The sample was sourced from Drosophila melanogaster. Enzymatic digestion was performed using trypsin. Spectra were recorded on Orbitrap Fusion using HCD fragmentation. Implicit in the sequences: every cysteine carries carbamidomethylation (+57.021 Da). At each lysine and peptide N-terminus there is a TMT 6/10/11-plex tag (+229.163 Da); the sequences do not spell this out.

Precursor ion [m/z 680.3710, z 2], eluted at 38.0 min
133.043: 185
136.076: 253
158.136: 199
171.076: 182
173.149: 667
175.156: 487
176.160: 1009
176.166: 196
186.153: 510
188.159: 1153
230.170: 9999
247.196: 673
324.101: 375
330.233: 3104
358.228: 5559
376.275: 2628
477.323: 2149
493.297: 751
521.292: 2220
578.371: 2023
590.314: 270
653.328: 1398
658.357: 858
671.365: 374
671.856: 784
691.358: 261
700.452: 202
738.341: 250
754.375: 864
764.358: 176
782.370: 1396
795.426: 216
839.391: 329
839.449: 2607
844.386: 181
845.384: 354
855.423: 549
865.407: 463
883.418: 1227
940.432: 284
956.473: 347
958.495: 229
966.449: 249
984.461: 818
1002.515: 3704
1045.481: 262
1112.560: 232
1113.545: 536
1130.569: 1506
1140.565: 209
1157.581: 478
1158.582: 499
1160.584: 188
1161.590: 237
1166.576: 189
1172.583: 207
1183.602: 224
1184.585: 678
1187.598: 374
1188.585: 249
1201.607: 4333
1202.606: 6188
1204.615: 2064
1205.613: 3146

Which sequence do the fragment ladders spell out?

Precursor m/z 680.3710, charge 2+, neutral mass 1358.727 Da.

y ladder, read from the C-terminal end, beginning with water plus a proton (19.018):
y1 376.275: +357.257 = K(+229.16)
y2 477.323: +101.048 = T
y3 578.371: +101.048 = T
y5 839.449: +261.078 = a gap that could be C(+57.02) + T, or M(+15.99) + N
y6 1002.515: +163.066 = Y
End of the y ladder to MH+: 357.22 = Q with the terminal +229.16

The b-ion series, read from the N-terminus, with a start of 1.007 (one proton):
b1 358.228: +357.221 = Q with the terminal +229.16
b2 521.292: +163.064 = Y
b4 782.370: +261.078 = a gap that could be C(+57.02) + T, or M(+15.99) + N
b5 883.418: +101.048 = T
b6 984.461: +101.043 = T
Delta (MH+ - H2O - last b): 357.26 = K(+229.16)

Partial sequence: QY{261.078}TTK.

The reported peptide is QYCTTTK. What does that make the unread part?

C[+57.0215]T weighs 261.078, for the gap of 261.078.
Its calculated mass is 1358.727 Da, and the precursor gives 1358.727.

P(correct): 99%
Peak assignments: cleaved tag at 230.17, b(1) at 358.23, y(6) at 1002.52, a(1) at 330.23, y(1) at 376.28, y(5) at 839.45, b(2) at 521.29, y(2) at 477.32, y(3) at 578.37, a(3) at 653.33, b(4) at 782.37, b(5) at 883.42, a(4) at 754.38, b(6) at 984.46, p-NH3 2+ at 671.86, a(2) at 493.30, a(5) at 855.42, b(5)-H2O at 865.41, int YC at 324.10, p-H2O 2+ at 671.37, a(6) at 956.47, Y immonium at 136.08, b(6)-H2O at 966.45, C(cam) immonium at 133.04, b(4)-H2O at 764.36